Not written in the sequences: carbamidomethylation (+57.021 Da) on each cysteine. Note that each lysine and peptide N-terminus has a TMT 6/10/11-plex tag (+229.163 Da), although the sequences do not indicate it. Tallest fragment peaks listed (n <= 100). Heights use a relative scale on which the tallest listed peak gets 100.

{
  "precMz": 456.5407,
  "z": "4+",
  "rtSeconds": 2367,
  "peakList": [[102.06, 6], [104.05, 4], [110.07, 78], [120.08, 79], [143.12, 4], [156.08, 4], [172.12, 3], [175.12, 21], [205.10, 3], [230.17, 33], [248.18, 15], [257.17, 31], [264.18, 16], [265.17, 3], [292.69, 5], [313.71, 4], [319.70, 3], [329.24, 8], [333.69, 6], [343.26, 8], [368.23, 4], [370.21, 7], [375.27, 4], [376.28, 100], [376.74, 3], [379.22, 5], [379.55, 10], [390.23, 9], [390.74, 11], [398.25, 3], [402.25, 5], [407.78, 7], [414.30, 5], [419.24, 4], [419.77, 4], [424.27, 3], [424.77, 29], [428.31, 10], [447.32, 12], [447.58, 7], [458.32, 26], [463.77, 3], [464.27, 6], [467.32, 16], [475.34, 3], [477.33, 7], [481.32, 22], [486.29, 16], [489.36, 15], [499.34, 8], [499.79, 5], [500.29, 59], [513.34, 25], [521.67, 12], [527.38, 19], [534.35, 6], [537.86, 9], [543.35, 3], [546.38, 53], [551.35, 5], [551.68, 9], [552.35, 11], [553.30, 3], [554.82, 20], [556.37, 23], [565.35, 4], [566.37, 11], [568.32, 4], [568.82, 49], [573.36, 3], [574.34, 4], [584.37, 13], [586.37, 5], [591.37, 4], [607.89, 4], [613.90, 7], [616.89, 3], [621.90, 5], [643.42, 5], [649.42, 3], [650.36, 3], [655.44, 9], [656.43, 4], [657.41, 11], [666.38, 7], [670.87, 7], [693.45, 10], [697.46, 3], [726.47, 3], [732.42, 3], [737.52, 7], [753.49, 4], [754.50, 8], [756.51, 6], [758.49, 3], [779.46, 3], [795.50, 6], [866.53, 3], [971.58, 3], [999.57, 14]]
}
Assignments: 376.28: y(1) +K; 477.33: y(2) +T; 591.37: y(3) +N; 424.77: b(3)²⁺ +KFN; 481.32: b(4)²⁺ +I; 537.86: b(5)²⁺ +L; 566.37: b(6)²⁺ +G; 616.89: b(7)²⁺ +T; 573.36: y(3)-H2O; 574.34: y(3)-NH3; 120.08: F immonium; 230.17: tag ion
Leading candidate: KFNILGTNTK
Estimated confidence: almost certain, 99%
Modifications: only the fixed ones; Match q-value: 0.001; Order not fixed by the main ion series: K1-N3
Looks chimeric with: EHGLIFMETSAK, charge 4, m/z 456.01; its peaks: 447.32: y(2); 534.35: y(3); 553.30: b(3); 666.38: b(4); 779.46: b(5)

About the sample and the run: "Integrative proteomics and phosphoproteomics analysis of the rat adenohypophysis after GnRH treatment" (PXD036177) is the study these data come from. Organism(s): Rattus norvegicus. Recorded for this sample: material: adenohypophysis; multiplexed conditions: negative control and GnRH (gonadorelin) treated. The peptides come from proteins digested with trypsin. Fragmentation by HCD; spectra measured on Q Exactive HF.